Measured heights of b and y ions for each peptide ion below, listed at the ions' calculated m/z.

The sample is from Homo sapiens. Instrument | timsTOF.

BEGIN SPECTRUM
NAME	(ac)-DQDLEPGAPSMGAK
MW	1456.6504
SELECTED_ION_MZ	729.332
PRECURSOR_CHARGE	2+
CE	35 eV
#m/z (Th),intensity,ion
286.103,743,b(2)
401.130,974,b(3)
514.214,416,b(4)
590.297,372,y(6)
643.257,442,b(5)
661.334,1000,y(7)
740.310,646,b(6)
815.408,549,y(9)
944.451,460,y(10)
END SPECTRUM

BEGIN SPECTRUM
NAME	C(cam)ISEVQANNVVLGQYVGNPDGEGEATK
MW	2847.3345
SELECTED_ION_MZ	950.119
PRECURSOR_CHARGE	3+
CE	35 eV
#m/z (Th),intensity,ion
274.122,471,b(2)
319.198,601,y(3)
361.154,485,b(3)
452.206,196,y(9)^2
490.197,811,b(4)
505.262,319,y(5)
509.228,710,y(10)^2
587.273,630,y(12)^2
589.265,739,b(5)
634.304,724,y(6)
691.326,413,y(7)
717.324,514,b(6)
732.834,348,y(14)^2
761.344,695,y(15)^2
788.361,514,b(7)
806.353,551,y(8)
817.886,819,y(16)^2
867.421,413,y(17)^2
902.404,1000,b(8)
903.405,710,y(9)
916.955,913,y(18)^2
973.976,543,y(19)^2
1016.447,355,b(9)
1017.448,558,y(10)
1030.998,659,y(20)^2
1074.470,558,y(11)
1115.515,724,b(10)
1130.546,775,y(22)^2
1173.538,623,y(12)
1180.080,268,y(23)^2
1214.583,311,b(11)
1244.601,558,y(24)^2
1327.667,558,b(12)
1336.602,217,y(13)
1384.689,283,b(13)
1464.660,348,y(14)
1521.682,275,y(15)
1634.766,304,y(16)
1675.811,196,b(15)
END SPECTRUM

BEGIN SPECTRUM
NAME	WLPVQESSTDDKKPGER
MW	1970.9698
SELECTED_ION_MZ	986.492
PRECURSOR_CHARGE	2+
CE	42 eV
#m/z (Th),intensity,ion
458.236,826,y(4)
586.331,639,y(5)
714.426,722,y(6)
840.425,472,b(7)
1143.532,1000,b(10)
1219.591,549,y(11)
1672.814,285,y(15)
END SPECTRUM

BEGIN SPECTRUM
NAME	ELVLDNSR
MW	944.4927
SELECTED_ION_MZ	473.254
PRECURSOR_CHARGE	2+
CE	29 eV
#m/z (Th),intensity,ion
243.134,77,b(2)
262.151,34,y(2)
342.202,72,b(3)
376.194,80,y(3)
491.221,518,y(4)
604.305,1000,y(5)
703.373,308,y(6)
771.388,17,b(7)
816.457,31,y(7)
END SPECTRUM

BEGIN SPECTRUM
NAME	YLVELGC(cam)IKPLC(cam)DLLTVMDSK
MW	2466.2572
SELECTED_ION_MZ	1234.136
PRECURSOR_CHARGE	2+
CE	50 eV
#m/z (Th),intensity,ion
234.145,651,y(2)
480.212,807,y(4)
505.266,504,b(4)
618.350,523,b(5)
680.328,1000,y(6)
948.486,725,b(8)
1076.581,542,b(9)
1391.691,624,y(12)
END SPECTRUM

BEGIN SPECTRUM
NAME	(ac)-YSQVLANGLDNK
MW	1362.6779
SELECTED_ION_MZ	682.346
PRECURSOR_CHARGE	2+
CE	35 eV
#m/z (Th),intensity,ion
421.172,540,b(3)
520.240,295,b(4)
546.288,301,y(5)
633.324,369,b(5)
660.331,511,y(6)
704.361,426,b(6)
731.368,193,y(7)
844.452,455,y(8)
943.521,267,y(9)
988.510,330,b(9)
1071.579,1000,y(10)
1103.537,369,b(10)
1158.611,188,y(11)
END SPECTRUM

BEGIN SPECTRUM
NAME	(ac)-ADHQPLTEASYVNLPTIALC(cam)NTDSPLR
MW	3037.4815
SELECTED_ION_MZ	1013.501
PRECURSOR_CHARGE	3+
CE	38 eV
#m/z (Th),intensity,ion
366.141,161,b(3)
385.256,467,y(3)
467.717,128,b(8)^2
472.288,215,y(4)
503.235,264,b(9)^2
546.751,430,b(10)^2
573.782,669,y(10)^2
587.315,529,y(5)
628.283,372,b(11)^2
630.324,318,y(11)^2
677.817,1000,b(12)^2
680.848,591,y(12)^2
688.362,194,y(6)
704.336,409,b(6)
729.375,421,y(13)^2
734.839,397,b(13)^2
785.917,322,y(14)^2
791.381,467,b(14)^2
802.405,207,y(7)
805.384,149,b(7)
842.938,372,y(15)^2
934.427,190,b(8)
962.436,236,y(8)
982.492,273,b(18)^2
1005.464,467,b(9)
1039.034,182,b(19)^2
1075.520,174,y(9)
1092.496,302,b(10)
1146.557,343,y(10)
1168.084,368,y(21)^2
1224.626,153,y(22)^2
1255.559,302,b(11)
1259.641,285,y(11)
1273.152,256,y(23)^2
1354.627,203,b(12)
1360.689,165,y(12)
1457.742,207,y(13)
1468.670,318,b(13)
1581.754,120,b(14)
END SPECTRUM